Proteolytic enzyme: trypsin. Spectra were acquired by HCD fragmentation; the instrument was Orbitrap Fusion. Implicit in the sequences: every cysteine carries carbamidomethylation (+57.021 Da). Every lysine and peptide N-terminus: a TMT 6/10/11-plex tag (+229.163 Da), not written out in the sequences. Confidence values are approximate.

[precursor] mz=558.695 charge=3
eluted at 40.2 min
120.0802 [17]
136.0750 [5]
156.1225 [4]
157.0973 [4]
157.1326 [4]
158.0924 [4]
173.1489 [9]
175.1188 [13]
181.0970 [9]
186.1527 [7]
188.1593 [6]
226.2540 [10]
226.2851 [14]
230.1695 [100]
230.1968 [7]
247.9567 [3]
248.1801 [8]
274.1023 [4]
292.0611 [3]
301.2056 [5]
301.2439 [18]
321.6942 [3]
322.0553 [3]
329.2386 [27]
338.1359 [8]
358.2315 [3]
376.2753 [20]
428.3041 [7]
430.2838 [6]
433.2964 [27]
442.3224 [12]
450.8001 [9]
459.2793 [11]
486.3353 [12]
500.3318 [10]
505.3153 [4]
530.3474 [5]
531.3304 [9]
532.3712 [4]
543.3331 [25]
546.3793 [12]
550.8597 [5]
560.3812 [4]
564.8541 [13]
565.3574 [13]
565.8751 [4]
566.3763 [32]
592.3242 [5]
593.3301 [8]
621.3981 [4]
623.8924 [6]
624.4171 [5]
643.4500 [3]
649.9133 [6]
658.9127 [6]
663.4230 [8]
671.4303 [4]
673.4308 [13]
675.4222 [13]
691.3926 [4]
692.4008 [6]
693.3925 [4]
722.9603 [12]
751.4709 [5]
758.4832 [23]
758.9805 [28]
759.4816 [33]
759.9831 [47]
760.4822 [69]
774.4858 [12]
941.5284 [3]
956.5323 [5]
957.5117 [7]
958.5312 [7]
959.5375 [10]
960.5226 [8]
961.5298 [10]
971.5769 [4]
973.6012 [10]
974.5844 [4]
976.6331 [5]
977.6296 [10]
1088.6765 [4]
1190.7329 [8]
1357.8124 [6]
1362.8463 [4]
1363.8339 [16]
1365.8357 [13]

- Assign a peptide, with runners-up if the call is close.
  {"VVDKVEIGK": "secure"}

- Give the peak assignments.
  230.1695: tag ion
566.3763: y6^2
433.2964: y2
329.2386: b1
543.3331: b3
376.2753: y1
301.2439: a1
565.3574: b6^2 13C
564.8541: b6^2
675.4222: y4
673.4308: y8^2
774.4858: y5
546.3793: y3
500.3318: b5^2
450.8001: b4^2
428.3041: b2
623.8924: y7^2
649.9133: b8^2
621.3981: b7^2
671.4303: VDKV internal